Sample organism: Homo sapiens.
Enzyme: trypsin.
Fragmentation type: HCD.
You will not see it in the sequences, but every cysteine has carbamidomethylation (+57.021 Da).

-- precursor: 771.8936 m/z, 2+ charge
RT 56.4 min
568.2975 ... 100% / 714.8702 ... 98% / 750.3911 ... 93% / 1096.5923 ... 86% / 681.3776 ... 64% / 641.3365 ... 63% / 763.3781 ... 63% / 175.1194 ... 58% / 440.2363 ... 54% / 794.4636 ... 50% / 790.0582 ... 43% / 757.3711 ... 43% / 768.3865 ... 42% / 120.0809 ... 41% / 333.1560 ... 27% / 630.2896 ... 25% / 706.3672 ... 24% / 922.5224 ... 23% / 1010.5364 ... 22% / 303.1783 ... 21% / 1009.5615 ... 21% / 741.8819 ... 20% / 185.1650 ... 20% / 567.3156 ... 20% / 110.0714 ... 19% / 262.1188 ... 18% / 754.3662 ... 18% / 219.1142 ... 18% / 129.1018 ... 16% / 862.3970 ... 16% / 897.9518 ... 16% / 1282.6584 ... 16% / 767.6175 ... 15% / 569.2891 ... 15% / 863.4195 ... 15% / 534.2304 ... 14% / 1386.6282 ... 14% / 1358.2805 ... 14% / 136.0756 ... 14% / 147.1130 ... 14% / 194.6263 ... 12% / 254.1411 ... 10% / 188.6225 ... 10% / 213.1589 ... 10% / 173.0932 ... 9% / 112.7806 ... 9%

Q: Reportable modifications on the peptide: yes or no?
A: Yes. Mods: carbamylation on the N-terminus.

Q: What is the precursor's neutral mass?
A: In daltons, 1541.773, from (m/z − 1.00728) × 2.

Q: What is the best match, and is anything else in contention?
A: (carb)-AFGQSSQLIQHQR, 0.99

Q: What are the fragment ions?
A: 175.12 is y1; 303.18 is y2; 440.24 is y3; 568.30 is y4; 681.38 is y5; 794.46 is y6; 922.52 is y7; 1009.56 is y8; 1096.59 is y9; 641.34 is y11^2; 714.87 is y12^2; 262.12 is b2; 534.23 is b5; 862.40 is b8; 763.38 is prec-NH3^2; 333.16 is internal FGQ; 110.07 is H immonium; 120.08 is F immonium

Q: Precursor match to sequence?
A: The calculated m/z is 771.8922, so the error is +1.8 ppm.

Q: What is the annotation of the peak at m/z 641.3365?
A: The signal at m/z 641.3365 is annotated y11^2: the last 11 residues (GQSSQLIQHQR), charge 2+.

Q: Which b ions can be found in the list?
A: b2, b5 and b8.

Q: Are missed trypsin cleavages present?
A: It has none.